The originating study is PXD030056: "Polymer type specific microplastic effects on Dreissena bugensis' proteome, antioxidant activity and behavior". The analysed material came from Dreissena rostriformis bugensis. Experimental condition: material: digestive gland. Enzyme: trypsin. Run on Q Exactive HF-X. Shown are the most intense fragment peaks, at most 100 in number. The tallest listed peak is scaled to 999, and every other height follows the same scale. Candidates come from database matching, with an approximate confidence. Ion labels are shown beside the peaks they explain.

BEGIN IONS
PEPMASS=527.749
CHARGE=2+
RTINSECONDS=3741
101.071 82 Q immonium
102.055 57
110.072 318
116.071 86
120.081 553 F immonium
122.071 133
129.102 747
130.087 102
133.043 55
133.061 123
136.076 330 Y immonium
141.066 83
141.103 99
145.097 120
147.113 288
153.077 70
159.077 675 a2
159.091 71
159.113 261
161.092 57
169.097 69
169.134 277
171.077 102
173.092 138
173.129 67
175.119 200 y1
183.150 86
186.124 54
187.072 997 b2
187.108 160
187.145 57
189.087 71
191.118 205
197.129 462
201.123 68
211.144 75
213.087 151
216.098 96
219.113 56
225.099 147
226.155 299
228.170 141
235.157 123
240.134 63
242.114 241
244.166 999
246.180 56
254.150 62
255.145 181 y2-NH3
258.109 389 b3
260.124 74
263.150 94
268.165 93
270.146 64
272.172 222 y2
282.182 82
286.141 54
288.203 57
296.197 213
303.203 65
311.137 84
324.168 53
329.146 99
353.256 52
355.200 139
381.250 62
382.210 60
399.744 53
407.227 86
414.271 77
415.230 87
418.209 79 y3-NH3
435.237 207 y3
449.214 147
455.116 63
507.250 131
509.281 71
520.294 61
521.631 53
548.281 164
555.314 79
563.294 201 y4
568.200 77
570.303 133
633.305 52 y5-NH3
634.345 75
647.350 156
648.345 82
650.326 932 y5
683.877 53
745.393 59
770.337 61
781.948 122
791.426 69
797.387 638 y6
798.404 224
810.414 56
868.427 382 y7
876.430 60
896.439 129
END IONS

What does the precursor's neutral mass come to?
Taking the proton mass 1.00728 off the m/z and then multiplying by 2 gives 1053.483 Da.

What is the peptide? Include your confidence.
1. DAAFSQYPR 0.99